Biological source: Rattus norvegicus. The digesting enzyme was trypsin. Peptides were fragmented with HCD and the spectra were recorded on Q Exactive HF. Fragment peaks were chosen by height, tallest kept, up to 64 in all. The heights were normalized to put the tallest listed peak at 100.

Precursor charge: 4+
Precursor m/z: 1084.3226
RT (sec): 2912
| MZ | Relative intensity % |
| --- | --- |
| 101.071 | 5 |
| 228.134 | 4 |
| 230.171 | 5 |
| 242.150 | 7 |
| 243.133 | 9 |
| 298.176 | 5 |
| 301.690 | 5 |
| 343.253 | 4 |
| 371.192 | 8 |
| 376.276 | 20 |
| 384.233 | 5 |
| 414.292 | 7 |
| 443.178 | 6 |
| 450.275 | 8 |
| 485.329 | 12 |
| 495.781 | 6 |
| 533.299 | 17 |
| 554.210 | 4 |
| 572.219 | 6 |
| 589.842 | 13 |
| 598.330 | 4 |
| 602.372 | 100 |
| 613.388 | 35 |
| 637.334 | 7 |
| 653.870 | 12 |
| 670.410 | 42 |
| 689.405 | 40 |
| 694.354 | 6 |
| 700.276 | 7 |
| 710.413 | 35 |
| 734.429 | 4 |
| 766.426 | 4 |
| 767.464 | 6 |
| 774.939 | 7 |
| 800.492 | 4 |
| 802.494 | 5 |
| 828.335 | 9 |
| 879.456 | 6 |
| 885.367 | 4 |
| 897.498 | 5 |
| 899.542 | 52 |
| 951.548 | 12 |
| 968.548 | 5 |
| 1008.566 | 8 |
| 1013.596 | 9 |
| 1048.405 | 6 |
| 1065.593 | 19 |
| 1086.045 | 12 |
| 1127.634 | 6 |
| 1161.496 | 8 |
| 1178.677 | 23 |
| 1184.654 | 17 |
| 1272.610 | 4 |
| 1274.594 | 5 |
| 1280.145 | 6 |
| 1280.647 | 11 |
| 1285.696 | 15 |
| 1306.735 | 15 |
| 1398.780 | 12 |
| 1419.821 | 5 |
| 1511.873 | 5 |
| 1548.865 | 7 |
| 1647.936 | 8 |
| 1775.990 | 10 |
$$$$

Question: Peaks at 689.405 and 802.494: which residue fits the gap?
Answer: That is a gap of 113.089, so it matches leucine or isoleucine (L/I) (residue mass 113.084).

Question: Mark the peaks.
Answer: 376.276 (y1), 602.372 (y3), 301.690 (y3^2), 689.405 (y4), 802.494 (y5), 899.542 (y6), 450.275 (y6^2), 1127.634 (y8), 1184.654 (y9), 1285.696 (y10), 1398.780 (y11), 1511.873 (y12), 1280.145 (y21^2), 343.253 (b1), 414.292 (b2), 485.329 (b3), 613.388 (b4), 670.410 (b5), 767.464 (b6), 951.548 (b8), 1008.566 (b9), 1065.593 (b10), 1178.677 (b11), 1306.735 (b12), 1419.821 (b13), 1548.865 (b14), 1647.936 (b15), 1775.990 (b16), 228.134 (VQ internal), 242.150 (LQ internal), 243.133 (LE internal), 298.176 (PLS internal), 371.192 (QLE internal), 443.178 (PSEE internal), 572.219 (PSEEE internal), 700.276 (PSEEEQ internal), 101.071 (imm Q), 230.171 (whole tag), 1280.647 (y21^2 isotope)

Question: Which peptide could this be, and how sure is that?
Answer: [+229.1629]-LAAQGPPSGGLQLEVQPSEEEQQGYILTGNNPLSPEK[+229.1629] 99%